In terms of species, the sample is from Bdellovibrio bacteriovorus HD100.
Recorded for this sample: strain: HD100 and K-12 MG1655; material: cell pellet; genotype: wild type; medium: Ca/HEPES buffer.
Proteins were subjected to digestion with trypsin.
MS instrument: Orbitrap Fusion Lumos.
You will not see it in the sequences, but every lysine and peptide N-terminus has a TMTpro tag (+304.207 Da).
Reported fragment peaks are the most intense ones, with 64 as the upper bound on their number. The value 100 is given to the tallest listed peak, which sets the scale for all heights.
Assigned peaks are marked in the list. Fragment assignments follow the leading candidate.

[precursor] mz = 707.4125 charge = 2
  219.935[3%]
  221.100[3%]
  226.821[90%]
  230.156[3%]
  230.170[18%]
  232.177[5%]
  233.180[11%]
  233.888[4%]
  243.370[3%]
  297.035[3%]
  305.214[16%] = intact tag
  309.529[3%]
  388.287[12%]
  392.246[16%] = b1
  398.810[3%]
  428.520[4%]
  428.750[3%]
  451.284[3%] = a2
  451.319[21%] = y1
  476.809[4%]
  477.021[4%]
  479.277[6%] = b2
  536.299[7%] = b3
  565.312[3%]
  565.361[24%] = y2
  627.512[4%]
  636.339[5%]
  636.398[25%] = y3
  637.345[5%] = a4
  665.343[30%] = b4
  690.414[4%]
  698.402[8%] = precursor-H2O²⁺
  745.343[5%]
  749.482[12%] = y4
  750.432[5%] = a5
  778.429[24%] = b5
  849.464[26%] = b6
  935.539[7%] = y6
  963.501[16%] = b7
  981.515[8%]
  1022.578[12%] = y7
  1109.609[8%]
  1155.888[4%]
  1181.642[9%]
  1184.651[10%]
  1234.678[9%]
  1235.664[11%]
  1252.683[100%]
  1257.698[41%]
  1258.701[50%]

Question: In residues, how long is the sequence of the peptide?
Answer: The peptide is 8 residues long.

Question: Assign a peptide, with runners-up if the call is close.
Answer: SSGELANK [0.99]

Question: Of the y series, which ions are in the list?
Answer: y1, y2, y3, y4, y6 and y7.

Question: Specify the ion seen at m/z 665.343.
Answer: The ion observed at m/z 665.343 is b4. It represents the first 4 residues (SSGE), charge 1+.